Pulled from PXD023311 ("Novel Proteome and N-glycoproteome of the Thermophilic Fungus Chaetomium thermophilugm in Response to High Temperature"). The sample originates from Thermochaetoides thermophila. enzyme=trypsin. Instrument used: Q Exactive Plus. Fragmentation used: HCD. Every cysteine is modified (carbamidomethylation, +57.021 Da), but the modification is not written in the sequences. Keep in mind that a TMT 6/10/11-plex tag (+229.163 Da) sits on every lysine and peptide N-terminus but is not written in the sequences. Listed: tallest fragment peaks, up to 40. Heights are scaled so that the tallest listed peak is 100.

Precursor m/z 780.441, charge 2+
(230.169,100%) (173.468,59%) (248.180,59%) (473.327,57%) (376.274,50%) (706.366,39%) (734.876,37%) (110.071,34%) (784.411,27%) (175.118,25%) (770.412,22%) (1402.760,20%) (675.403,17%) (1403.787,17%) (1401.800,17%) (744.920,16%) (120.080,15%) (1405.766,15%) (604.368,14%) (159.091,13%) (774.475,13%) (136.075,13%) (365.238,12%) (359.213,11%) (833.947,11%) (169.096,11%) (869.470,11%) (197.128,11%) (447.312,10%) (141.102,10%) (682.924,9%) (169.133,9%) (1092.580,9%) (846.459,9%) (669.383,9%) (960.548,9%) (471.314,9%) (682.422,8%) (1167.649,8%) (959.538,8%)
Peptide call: YLYLSDEAK
ID confidence: 90%
Chemical formula: C67[13C]8H116N12[15N]2O21
Backbone bonds with an ion: 4 of 8
Protein match: Acetyl-CoA carboxylase-like protein (CTHT_0021690, G0S3L5)
Observed mass: 1558.867 Da
Order not shown by the fragments: L2-Y3, L4-E7
Ion assignments: 376.274 y1; 447.312 y2; 1167.649 y8; 669.383 b3; 365.238 a1; 136.075 imm(Y); 230.169 intact tag